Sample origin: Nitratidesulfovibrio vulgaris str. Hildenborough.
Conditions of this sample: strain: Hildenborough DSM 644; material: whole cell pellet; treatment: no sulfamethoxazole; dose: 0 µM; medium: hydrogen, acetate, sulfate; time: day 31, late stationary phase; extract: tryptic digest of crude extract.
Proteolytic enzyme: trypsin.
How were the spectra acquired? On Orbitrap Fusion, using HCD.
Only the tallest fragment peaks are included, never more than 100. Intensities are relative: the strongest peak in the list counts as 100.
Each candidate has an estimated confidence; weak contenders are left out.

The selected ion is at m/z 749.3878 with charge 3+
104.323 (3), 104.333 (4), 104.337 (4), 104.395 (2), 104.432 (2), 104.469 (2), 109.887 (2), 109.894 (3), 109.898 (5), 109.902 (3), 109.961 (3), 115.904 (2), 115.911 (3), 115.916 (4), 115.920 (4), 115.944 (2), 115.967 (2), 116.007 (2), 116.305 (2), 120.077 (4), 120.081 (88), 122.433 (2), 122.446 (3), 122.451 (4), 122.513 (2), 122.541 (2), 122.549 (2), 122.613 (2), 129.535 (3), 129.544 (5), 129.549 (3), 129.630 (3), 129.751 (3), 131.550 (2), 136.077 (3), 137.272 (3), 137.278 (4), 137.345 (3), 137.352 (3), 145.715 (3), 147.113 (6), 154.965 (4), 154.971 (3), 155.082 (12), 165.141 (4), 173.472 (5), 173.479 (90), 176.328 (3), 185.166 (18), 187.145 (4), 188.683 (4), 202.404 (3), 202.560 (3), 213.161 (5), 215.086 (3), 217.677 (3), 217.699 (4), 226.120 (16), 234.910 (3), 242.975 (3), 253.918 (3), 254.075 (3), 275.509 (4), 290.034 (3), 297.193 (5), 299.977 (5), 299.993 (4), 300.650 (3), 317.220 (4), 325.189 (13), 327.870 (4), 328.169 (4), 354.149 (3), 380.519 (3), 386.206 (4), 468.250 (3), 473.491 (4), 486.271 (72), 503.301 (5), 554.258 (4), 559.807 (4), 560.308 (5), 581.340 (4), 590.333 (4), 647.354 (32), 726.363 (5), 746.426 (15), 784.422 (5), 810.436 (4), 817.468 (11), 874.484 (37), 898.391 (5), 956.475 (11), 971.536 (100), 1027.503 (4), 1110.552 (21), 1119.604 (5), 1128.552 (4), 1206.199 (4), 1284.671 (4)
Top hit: VIGTNLADGDATFPGAVGSWAVK 99%
Modifications: none
Elemental formula: C101H156N26O32
Calculated mass: 2245.1379 Da
Mass error: +1.6 ppm
Intensity explained: 60%
Bonds covered: 14 of 22
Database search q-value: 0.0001
Species: Nitratidesulfovibrio vulgaris
Measured neutral mass: 2245.142 Da
Residues the ladder does not order: V1-I2, G3-D8, G9-D10, A21-V22
Identified fragments: 147.113: y(1), 317.220: y(3), 503.301: y(4), 590.333: y(5), 647.354: y(6), 746.426: y(7), 817.468: y(8), 874.484: y(9), 971.536: y(10), 486.271: y(10)^2, 559.807: y(11)^2, 213.161: b(2), 784.422: b(8), 956.475: b(10), 1027.503: b(11), 1128.552: b(12), 468.250: b(5)-17, 1110.552: b(12)-18, 185.166: a(2), 155.082: int. PG, 226.120: int. PGA, 325.189: int. PGAV, 386.206: int. IGTN, 120.081: imm(F), 560.308: y(11)^2 isotope